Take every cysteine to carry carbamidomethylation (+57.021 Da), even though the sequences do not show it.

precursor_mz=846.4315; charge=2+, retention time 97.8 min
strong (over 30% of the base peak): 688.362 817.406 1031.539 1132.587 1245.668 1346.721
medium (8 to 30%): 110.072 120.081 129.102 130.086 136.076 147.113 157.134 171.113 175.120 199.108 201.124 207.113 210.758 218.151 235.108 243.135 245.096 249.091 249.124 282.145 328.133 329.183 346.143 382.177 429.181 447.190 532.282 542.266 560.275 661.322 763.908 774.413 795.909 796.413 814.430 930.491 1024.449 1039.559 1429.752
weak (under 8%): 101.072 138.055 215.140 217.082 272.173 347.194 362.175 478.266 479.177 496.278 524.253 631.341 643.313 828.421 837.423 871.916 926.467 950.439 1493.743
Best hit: TPM(ox)TLTTLEGGNLEAK
Posterior probability: 99%
Other possibilities: none in contention
Molecular formula: C71H122N18O27S
Calculated mass: 1690.8448 Da
Error: +2.2 ppm
Cleavages seen: 13 of 15
Protein: Lipocalin-1 (LCN1, P31025)
Location: 55-70
Organism: Homo sapiens
Measured neutral mass: 1690.848 Da
Labelled peaks: 129.10 (y1-H2O), 130.09 (y1-NH3), 147.11 (y1), 171.11 (a2), 199.11 (b2), 201.12 (y2-NH3), 215.14 (TL internal), 218.15 (y2), 243.14 (LE internal), 245.10 (PM(ox) internal), 249.09 (M(ox)T internal), 282.15 (b3-CH4SO), 328.13 (b3-H2O), 329.18 (y3-H2O), 346.14 (b3), 347.19 (y3), 362.18 (M(ox)TL internal), 429.18 (b4-H2O), 447.19 (b4), 496.28 (b5-CH4SO), 532.28 (a5), 542.27 (b5-H2O), 560.28 (b5), 631.34 (y6), 643.31 (b6-H2O), 661.32 (b6), 688.36 (y7), 763.91 (y15-CH4SO(2+)), 795.91 (y15(2+)), 796.41 (y15(2+) iso1), 814.43 (p-CH4SO(2+)), 817.41 (y8), 837.42 (p-H2O(2+)), 930.49 (y9), 1031.54 (y10), 1132.59 (y11), 1245.67 (y12), 1346.72 (y13), 1429.75 (y14-CH4SO), 1493.74 (y14)

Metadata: This one is from Homo sapiens. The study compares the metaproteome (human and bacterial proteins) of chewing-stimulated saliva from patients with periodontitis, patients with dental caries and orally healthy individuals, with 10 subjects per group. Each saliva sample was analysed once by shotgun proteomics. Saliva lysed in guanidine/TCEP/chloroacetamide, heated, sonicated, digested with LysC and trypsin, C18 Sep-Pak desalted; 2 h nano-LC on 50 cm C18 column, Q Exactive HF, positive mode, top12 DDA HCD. For these spectra the fragmentation method was HCD.